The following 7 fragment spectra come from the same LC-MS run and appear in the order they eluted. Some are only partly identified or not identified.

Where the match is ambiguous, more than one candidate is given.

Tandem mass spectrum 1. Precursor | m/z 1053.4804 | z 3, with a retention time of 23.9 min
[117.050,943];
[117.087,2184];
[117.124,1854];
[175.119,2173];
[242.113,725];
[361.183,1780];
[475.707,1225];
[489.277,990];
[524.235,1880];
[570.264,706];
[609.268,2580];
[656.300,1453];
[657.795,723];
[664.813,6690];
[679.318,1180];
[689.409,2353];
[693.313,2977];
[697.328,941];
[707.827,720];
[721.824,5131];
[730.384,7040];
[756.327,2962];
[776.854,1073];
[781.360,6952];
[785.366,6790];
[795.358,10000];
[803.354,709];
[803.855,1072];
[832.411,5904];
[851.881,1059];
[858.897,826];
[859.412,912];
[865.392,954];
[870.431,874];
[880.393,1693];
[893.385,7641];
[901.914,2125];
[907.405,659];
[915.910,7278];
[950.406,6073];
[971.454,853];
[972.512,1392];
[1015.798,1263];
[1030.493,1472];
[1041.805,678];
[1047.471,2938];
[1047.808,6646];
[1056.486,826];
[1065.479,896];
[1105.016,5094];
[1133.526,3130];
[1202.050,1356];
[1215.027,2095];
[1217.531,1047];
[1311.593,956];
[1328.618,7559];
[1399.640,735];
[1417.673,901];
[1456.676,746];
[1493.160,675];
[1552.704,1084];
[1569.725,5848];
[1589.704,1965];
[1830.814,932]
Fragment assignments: 175.119: y1, 361.183: y3, 489.277: y4, 730.384: y7, 1030.493: y10, 1328.618: y13, 664.813: y13++, 1456.676: y15, 1569.725: y16, 785.366: y16++, 858.897: y17++, 971.454: y20++, 1056.486: y22++, 1105.016: y23++, 1133.526: y24++, 1202.050: y25++, 570.264: b6, 756.327: b8, 893.385: b9, 950.406: b10, 475.707: b10++, 524.235: b11++, 1217.531: b13, 609.268: b13++, 657.795: b14++, 693.313: b15++, 721.824: b16++, 1589.704: b17, 795.358: b17++, 851.881: b18++, 880.393: b19++, 1830.814: b20, 915.910: b20++, 1215.027: b26++, 1311.593: y13-NH3, 656.300: y13-NH3++, 1552.704: y16-NH3, 776.854: y16-NH3++, 907.405: b20-NH3++, 865.392: a9, 1047.808: parent-NH3+++, 242.113: internal-P[Oxidation]GA
Candidate: GGP[Oxidation]GERGEHGPP[Oxidation]GPAGFP[Oxidation]GAP[Oxidation]GQNGEP[Oxidation]GAKGER
How sure: 65%

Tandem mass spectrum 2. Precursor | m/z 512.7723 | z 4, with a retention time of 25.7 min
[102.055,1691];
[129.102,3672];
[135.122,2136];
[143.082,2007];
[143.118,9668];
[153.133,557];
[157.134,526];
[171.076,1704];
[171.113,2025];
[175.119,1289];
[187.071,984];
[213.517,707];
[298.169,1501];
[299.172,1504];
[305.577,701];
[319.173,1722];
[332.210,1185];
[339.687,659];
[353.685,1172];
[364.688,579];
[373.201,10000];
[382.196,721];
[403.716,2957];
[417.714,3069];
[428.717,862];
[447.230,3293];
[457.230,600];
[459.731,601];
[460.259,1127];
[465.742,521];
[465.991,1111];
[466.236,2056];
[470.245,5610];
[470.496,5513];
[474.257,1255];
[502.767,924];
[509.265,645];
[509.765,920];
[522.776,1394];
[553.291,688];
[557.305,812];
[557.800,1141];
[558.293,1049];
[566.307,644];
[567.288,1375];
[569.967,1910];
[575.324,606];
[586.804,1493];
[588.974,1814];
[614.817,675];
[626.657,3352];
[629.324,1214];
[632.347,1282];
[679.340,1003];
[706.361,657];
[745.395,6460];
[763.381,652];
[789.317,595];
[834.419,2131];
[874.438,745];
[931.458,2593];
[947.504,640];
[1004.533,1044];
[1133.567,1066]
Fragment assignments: 175.119: y1, 319.173: y3, 447.230: y4, 575.324: y5, 632.347: y6, 745.395: y7, 373.201: y7++, 874.438: y8, 931.458: y9, 466.236: y9++, 522.776: y10++, 558.293: y11++, 586.804: y12++, 569.967: y17+++, 588.974: y18+++, 626.657: y19+++, 470.245: y19++++, 171.113: b2, 1004.533: b11, 502.767: b11++, 364.688: y7-NH3++, 428.717: y8-H2O++, 457.230: y9-H2O++, 143.118: a2, 143.082: internal-P[Oxidation]G-CO, 171.076: internal-P[Oxidation]G, 187.071: internal-GE, 299.172: internal-P[Oxidation]GK, 102.055: imm. E, 470.496: y19++++ 13C
Candidate: GLP[Oxidation]GPRGPQGALGEP[Oxidation]GKQGSR
How sure: 60%

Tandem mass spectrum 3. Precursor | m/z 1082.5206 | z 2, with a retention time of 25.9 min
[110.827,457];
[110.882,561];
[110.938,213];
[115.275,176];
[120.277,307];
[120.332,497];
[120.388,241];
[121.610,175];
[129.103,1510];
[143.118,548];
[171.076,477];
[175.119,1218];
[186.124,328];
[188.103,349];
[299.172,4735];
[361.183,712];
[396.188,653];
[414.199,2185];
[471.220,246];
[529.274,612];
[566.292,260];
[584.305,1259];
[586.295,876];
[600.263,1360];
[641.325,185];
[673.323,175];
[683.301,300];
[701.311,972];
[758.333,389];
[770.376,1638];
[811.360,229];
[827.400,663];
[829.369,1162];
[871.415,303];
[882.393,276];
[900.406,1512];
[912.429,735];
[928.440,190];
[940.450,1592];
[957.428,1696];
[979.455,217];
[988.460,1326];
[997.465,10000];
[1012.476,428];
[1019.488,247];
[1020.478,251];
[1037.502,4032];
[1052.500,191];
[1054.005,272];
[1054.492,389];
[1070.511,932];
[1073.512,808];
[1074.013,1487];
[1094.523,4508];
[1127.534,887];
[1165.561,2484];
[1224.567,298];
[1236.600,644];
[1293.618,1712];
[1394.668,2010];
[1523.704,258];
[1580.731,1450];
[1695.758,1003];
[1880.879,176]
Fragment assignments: 175.119: y1, 361.183: y3, 529.274: y5, 586.295: y6, 673.323: y7, 827.400: y9, 940.450: y10, 1037.502: y11, 1094.523: y12, 1165.561: y13, 1236.600: y14, 1293.618: y15, 1523.704: y17, 1580.731: y18, 1695.758: y19, 912.429: y20++, 1880.879: y21, 997.465: y22++, 1054.005: y23++, 584.305: b6, 641.325: b7, 770.376: b8, 871.415: b9, 928.440: b10, 1070.511: b12, 1127.534: b13, 1394.668: b16, 1019.488: y11-H2O, 1020.478: y11-NH3, 988.460: y22-H2O++, 566.292: b6-H2O, 1052.500: b12-H2O, 143.118: a2, 1073.512: parent-H2O++, 1074.013: parent-NH3++, 171.076: internal-P[Oxidation]G, 186.124: internal-GK, 299.172: internal-P[Oxidation]GK, 414.199: internal-P[Oxidation]GKD, 471.220: internal-P[Oxidation]GKDG, 600.263: internal-P[Oxidation]GKDGE
Candidate: GLP[Oxidation]GKDGETGAAGPP[Oxidation]GPSGPAGER
How sure: 90%
PTMs: oxidation on P3 and oxidation on P15; Formula: C89H142N28O35

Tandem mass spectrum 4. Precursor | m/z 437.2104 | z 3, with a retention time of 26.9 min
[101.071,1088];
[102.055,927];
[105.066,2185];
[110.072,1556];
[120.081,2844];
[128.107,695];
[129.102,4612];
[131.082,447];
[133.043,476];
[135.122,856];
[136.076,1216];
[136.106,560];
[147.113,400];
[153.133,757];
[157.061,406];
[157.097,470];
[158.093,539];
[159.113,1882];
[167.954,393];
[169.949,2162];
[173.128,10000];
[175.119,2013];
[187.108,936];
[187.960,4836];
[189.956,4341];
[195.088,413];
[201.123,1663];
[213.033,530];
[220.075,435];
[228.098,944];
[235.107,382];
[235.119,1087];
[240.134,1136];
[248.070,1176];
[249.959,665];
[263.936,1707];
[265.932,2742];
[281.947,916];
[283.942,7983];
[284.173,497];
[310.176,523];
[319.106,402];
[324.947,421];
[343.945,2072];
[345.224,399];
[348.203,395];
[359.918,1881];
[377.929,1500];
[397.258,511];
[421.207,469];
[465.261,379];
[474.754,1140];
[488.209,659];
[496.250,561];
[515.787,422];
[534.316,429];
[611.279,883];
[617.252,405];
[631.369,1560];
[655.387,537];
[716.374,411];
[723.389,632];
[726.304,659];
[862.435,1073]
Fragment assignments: 153.133: y1, 284.173: y2, 397.258: y3, 534.316: y4, 631.369: y5, 862.435: y7, 201.123: b2, 135.122: y1-H2O, 136.106: y1-NH3, 173.128: a2, 319.106: internal-SC[Carbamidomethyl]A, 348.203: internal-PHL, 110.072: imm. H, 133.043: imm. C(cam)
Candidate: TVSC[Carbamidomethyl]AC[Carbamidomethyl]PHLMK[Label:13C(6)]
How sure: 95%
PTMs: carbamidomethylation on C4, carbamidomethylation on C6 and a heavy SILAC label on K11; Formula: C47[13C]6H90N16O16S3

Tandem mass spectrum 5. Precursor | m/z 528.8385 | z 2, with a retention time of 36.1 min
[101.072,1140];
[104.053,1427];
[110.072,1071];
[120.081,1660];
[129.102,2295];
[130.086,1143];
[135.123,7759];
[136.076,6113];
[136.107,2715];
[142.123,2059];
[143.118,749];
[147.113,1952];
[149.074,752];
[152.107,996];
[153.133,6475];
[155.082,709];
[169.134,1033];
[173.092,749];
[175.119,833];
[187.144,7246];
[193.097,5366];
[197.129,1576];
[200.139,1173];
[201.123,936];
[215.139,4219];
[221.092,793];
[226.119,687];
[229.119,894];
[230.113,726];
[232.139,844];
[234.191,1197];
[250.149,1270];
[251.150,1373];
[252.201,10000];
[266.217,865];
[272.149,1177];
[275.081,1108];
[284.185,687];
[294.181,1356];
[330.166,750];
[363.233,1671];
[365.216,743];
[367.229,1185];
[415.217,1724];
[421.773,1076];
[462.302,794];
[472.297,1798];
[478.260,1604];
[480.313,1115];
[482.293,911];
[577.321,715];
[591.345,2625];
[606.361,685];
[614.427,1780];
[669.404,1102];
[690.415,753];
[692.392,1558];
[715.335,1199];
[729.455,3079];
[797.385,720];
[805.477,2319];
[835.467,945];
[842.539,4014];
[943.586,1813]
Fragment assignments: 153.133: y1, 252.201: y2, 367.229: y3, 480.313: y4, 614.427: y5, 729.455: y6, 842.539: y7, 421.773: y7++, 943.586: y8, 472.297: y8++, 215.139: b2, 805.477: b7, 135.123: y1-H2O, 136.107: y1-NH3, 234.191: y2-H2O, 462.302: y4-H2O, 197.129: b2-H2O, 187.144: a2, 201.123: internal-LD-CO, 229.119: internal-LD, 250.149: internal-DK[Label:13C(6)], 330.166: internal-TLD, 363.233: internal-LDK[Label:13C(6)], 478.260: internal-DK[Label:13C(6)]LD
Candidate: LTLDK[Label:13C(6)]LDVK[Label:13C(6)]
How sure: 99%
PTMs: a heavy SILAC label on K5 and a heavy SILAC label on K9; Formula: C35[13C]12H85N11O15

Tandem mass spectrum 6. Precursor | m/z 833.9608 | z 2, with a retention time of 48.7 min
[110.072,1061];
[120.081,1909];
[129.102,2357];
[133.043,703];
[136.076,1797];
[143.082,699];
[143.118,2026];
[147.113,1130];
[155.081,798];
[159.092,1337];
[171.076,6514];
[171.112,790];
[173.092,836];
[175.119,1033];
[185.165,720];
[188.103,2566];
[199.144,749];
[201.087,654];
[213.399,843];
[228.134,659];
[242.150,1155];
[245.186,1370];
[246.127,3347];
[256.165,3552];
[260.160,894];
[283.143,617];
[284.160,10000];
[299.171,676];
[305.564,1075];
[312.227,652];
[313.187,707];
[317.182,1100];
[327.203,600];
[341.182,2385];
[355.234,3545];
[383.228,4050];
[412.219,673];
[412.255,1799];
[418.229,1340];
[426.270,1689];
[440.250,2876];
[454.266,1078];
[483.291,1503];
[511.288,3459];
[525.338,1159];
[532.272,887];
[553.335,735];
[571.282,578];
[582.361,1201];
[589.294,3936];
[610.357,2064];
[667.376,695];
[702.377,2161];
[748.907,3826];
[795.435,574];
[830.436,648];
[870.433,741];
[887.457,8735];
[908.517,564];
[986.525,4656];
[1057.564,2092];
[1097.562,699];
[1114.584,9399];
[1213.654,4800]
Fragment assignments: 147.113: y1, 260.160: y2, 317.182: y3, 418.229: y4, 532.272: y5, 589.294: y6, 702.377: y7, 830.436: y8, 887.457: y9, 986.525: y10, 1057.564: y11, 1114.584: y12, 1213.654: y13, 748.907: y16++, 171.112: b2, 284.160: b3, 341.182: b4, 454.266: b5, 553.335: b6, 610.357: b7, 129.102: y1-H2O, 242.150: y2-H2O, 299.171: y3-H2O, 571.282: y6-H2O, 870.433: y9-NH3, 1097.562: y12-NH3, 143.118: a2, 256.165: a3, 313.187: a4, 426.270: a5, 525.338: a6, 582.361: a7, 143.082: internal-P[Oxidation]G-CO, 171.076: internal-P[Oxidation]G, 228.134: internal-VGA, 327.203: internal-GIVG, 383.228: internal-P[Oxidation]GIV, 440.250: internal-P[Oxidation]GIVG, 511.288: internal-P[Oxidation]GIVGA
Candidate: GIP[Oxidation]GIVGAVGQIGNTGP[Oxidation]K
How sure: 90%
PTMs: oxidation on P3 and oxidation on P17; Formula: C72H123N21O24

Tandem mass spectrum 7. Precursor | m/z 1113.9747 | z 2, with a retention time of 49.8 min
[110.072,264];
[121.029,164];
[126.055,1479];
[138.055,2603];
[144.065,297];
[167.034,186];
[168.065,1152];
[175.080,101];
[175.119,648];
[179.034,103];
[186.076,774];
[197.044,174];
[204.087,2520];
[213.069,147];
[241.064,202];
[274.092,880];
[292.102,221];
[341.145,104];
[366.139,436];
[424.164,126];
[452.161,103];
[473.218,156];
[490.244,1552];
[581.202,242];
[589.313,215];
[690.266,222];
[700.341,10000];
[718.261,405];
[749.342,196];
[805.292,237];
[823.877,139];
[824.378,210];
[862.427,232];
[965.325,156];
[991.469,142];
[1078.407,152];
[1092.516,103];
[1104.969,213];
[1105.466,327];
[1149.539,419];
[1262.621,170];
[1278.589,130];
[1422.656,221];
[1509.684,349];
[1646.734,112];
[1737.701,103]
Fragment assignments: 175.119: y1, 490.244: y4, 589.313: y5, 749.342: y6, 862.427: y7, 991.469: y8, 1092.516: y9, 1149.539: y10, 1262.621: y11, 1422.656: y12, 1509.684: y13, 1646.734: y14, 823.877: y14++, 241.064: b2, 452.161: b4, 581.202: b5, 718.261: b6, 805.292: b7, 965.325: b8, 1078.407: b9, 1737.701: b15, 473.218: y4-NH3, 213.069: a2, 424.164: a4, 690.266: a6, 1104.969: parent-H2O++, 1105.466: parent-NH3++, 341.145: internal-PNE, 110.072: imm. H, 824.378: y14++ 13C
Candidate: C[Pyro-carbamidomethyl]PPNEHSC[Carbamidomethyl]LGTELC[Carbamidomethyl]VPMSR
How sure: 75%

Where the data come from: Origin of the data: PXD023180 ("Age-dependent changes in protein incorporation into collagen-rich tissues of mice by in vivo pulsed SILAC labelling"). Source species: Mus musculus. Sample details: treatment: pulsed SILAC heavy lysine diet. Proteolytic enzyme: trypsin. Acquired with HCD fragmentation.